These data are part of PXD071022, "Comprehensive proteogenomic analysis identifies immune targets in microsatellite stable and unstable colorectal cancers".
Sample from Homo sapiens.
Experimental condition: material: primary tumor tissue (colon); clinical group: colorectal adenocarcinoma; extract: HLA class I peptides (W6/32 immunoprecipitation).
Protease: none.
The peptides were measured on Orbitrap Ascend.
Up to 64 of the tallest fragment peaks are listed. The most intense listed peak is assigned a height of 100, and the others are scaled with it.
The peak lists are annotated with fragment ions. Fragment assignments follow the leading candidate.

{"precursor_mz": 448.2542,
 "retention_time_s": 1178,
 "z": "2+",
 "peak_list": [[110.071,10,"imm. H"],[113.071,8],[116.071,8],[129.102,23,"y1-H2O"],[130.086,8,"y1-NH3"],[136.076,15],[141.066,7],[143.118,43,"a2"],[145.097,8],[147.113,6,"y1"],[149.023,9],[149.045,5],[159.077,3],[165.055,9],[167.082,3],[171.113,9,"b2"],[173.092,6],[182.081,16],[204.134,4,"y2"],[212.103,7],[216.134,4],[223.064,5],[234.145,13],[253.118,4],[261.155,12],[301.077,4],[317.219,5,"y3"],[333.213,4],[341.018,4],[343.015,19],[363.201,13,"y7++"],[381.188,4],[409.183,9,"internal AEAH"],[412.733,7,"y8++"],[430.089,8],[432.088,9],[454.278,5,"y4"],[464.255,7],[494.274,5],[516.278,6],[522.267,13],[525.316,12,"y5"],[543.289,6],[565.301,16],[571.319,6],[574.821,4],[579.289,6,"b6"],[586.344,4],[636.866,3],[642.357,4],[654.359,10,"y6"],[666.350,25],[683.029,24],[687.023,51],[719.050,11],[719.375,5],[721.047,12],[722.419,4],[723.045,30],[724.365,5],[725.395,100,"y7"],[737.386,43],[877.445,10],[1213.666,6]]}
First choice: AVAEAHLGK (confidence 0.99)
Chemical formula: C39H66N12O12; Theoretical neutral mass: 894.4923 Da; Error: +1.7 ppm; Share of listed intensity explained: 36%; Backbone bonds with an ion: 8 of 8; Protein match: Adenosylhomocysteinase (AHCY, P23526); Taxon: Homo sapiens; Stretches of unproven order: none
Probably co-isolated: GTATTMVSK, charge 2, m/z 448.23; its peaks: 159.077 = b2, 234.145 = y2, 333.213 = y3, 464.255 = y4, 565.301 = y5, 666.350 = y6, 737.386 = y7